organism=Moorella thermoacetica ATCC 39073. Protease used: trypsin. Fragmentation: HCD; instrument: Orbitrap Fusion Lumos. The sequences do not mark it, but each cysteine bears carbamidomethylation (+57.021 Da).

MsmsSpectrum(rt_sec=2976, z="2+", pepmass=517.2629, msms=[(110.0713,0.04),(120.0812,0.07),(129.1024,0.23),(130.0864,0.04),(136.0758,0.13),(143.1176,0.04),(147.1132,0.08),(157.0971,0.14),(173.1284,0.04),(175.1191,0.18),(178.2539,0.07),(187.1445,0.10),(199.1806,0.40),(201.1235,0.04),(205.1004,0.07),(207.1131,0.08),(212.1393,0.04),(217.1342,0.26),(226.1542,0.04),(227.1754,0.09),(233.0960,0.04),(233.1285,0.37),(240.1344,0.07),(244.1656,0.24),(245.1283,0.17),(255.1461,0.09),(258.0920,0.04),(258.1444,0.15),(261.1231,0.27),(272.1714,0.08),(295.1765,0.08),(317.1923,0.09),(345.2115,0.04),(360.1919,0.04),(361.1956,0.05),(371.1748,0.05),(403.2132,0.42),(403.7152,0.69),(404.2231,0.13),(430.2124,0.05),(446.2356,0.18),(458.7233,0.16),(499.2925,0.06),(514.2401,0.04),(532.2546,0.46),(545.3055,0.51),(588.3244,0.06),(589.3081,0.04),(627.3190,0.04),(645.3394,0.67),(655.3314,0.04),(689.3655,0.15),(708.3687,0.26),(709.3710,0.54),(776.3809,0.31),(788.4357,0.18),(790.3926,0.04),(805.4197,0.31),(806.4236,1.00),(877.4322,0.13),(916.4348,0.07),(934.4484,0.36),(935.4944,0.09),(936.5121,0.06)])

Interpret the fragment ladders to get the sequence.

A precursor at m/z 517.2629 with charge 2+ means a neutral mass of 1032.511 Da.

Series: y; read from: C-terminus; start: water plus a proton (19.018):
y1 175.1191: +156.1013 = R
y2 272.1714: +97.0523 = P
y3 403.2132: +131.0418 = M
y4 532.2546: +129.0414 = E
y5 645.3394: +113.0848 = L/I
y6 776.3809: +131.0415 = M
y7 877.4322: +101.0513 = T
y8 934.4484: +57.0162 = G
Interval from the last y ion to the full peptide (MH+): 99.07 = V

b ions in order from the N-terminus, measured from a proton (1.007):
b ion 157.0971: +156.0898 = tentatively R, or G + V, order unknown
b ion 258.1444: +101.0473 = T

VGTMIEMPR is the matched peptide, and its calculated mass is 1032.510 Da. These steps cannot tell L from I.

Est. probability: 0.99
Explained peaks: a2 = 129.1024, b2 = 157.0971, y1 = 175.1191, b3-H2O = 240.1344, y2-NH3 = 255.1461, b3 = 258.1444, y2 = 272.1714, b4-H2O = 371.1748, y3 = 403.2132, y7-H2O^2 = 430.2124, y8-H2O^2 = 458.7233, y4-H2O = 514.2401, y4 = 532.2546, y5 = 645.3394, y6 = 776.3809, y7 = 877.4322, y8-H2O = 916.4348, y8 = 934.4484
Probably co-isolated: LLPYVEAAR [z=2] - b2 = 227.1754, y3 = 317.1923, y4 = 446.2356, y5 = 545.3055, y6 = 708.3687, y7 = 805.4197